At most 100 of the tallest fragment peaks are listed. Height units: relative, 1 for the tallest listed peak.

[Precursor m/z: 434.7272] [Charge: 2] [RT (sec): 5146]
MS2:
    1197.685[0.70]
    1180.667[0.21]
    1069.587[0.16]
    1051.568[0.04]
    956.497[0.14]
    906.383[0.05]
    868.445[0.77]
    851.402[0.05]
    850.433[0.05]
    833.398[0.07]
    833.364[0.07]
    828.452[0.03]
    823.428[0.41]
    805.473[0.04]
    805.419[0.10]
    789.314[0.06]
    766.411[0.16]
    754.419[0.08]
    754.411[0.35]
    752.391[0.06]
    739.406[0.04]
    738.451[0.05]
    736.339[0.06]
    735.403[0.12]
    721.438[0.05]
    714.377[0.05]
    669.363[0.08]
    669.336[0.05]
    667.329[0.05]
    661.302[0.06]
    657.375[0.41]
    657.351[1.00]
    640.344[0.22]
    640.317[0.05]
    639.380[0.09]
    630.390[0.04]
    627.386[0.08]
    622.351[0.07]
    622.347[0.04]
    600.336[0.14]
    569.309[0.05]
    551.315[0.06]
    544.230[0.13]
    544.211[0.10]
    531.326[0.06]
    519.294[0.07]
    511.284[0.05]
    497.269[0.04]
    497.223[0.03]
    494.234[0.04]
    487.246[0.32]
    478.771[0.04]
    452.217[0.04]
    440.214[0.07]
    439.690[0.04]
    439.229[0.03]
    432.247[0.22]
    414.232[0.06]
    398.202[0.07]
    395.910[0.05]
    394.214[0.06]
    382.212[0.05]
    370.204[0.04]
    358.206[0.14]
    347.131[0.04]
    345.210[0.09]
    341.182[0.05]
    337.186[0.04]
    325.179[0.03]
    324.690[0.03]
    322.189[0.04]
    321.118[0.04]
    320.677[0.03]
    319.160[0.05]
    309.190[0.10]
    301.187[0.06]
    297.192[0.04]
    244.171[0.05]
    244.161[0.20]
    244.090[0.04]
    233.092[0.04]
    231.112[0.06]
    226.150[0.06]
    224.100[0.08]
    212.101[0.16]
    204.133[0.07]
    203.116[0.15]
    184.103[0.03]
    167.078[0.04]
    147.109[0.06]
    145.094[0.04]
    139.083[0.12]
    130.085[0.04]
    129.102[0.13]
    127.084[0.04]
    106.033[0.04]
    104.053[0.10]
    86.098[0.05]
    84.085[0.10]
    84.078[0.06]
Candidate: [+57.0215]-GPGLENPK (0.80)
Neutral mass: 867.440 Da
Peak assignments: immonium L/I 86.098 | y1-18 129.102 | y1-17 130.085 | y1 147.109 | a2 184.103 | b2 212.101 | y2 244.161 | y3-17 341.182 | y3 358.206 | b4 382.212 | y4 487.246 | y5 600.336 | y6-17 640.317 | y6 657.351 | y7 754.411 | precursor 868.445

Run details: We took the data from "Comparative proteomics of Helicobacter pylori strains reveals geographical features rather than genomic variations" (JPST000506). The sample: organism: Helicobacter pylori. Proteins were subjected to digestion with trypsin.